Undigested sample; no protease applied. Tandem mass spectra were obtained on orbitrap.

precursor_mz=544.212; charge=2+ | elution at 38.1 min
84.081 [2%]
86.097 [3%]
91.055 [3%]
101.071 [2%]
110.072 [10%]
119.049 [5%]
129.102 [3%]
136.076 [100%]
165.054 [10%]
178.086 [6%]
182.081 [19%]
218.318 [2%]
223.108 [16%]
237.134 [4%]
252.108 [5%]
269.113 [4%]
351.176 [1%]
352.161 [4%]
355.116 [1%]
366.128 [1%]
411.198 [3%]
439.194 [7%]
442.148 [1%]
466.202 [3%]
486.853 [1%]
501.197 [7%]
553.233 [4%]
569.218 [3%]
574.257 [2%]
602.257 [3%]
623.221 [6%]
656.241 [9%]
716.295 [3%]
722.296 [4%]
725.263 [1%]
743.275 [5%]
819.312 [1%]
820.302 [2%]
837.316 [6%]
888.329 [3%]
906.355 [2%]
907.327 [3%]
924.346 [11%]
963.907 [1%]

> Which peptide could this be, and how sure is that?
YSDVHNCSY [secure, 99%]

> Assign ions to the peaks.
y(1)	182.081
y(2)	269.113
y(5)	623.221
y(6)	722.296
y(7)	837.316
y(8)	924.346
b(3)	366.128
b(5)	602.257
b(6)	716.295
b(7)	819.312
b(8)	906.355
y(7)-NH3	820.302
y(8)-NH3	907.327
b(8)-H2O	888.329
a(2)	223.108
a(5)	574.257
internal-VH	237.134
internal-HN	252.108
internal-VHN	351.176
internal-DVH	352.161
internal-HNC	355.116
internal-SDVH	439.194
internal-HNCS	442.148
internal-DVHN	466.202
H immonium	110.072
Y immonium	136.076